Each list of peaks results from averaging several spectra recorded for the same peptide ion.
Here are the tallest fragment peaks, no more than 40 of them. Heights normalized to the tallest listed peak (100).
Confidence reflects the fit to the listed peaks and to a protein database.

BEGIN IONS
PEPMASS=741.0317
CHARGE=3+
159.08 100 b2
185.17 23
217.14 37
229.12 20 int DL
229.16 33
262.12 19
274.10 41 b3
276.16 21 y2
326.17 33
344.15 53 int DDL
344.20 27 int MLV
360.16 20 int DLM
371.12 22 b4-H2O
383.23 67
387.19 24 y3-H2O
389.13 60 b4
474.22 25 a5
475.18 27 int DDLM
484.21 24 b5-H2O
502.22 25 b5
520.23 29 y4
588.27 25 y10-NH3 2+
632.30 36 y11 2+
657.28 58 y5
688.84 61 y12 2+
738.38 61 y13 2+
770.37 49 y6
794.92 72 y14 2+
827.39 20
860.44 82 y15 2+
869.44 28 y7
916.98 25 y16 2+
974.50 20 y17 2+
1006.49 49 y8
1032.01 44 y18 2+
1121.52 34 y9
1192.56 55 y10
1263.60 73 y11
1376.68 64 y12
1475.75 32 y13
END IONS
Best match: SADDLMLVLAADHVIHDEEK, probability 99%
Modifications: none; Elemental formula: C95H153N25O34S; Monoisotopic mass: 2220.0732 Da; Bond coverage: 16 of 19; Stretches of unproven order: S1-A2, D17-E18, E19-K20

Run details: The material is from Escherichia coli. MS/MS fragmentation: HCD.